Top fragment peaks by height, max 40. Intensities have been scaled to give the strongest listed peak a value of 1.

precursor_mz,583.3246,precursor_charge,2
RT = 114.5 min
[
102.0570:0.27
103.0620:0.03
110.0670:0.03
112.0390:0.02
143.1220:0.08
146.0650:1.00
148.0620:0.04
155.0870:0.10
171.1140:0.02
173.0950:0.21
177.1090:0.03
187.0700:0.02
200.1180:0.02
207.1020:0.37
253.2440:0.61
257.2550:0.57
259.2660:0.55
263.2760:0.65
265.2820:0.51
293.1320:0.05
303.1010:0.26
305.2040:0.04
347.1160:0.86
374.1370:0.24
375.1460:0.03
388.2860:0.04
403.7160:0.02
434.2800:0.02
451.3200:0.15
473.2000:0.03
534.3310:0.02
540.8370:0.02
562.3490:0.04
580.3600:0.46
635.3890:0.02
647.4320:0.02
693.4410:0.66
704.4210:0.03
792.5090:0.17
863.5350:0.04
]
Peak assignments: y1+ +K[+304.2071] (451.3200), y2+ +E (580.3600), y3+ +I (693.4410), y4+ +V (792.5090), y5+ +A (863.5350), b2+ +[+42.0106]-ME (303.1010), b3+ +A (374.1370), b4+ +V (473.2000), y2-H2O+ (562.3490), a1+ (146.0650)
Peptide matches:
1. [+42.0106]-MEAVIEK[+304.2071] (very likely)
Mods: acetylation on the N-terminus and a TMTpro tag on K7; Molecular formula: C45[13C]7H89N9[15N]2O16S; Theoretical neutral mass: 1164.6385 Da; Explained intensity: 37%; Neutral mass: 1164.635 Da; Order taken from the database: M1-E2

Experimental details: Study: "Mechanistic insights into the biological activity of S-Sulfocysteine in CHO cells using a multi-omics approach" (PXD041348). The material is from Cricetulus griseus. Sample details: run type: fraction series; strain: CHO-K1 GS; material: cells; extract: tryptic peptides, high pH reversed-phase fraction; fraction: fraction 1. Enzymatic digestion was performed using trypsin. The mass spectrometer was timsTOF Pro.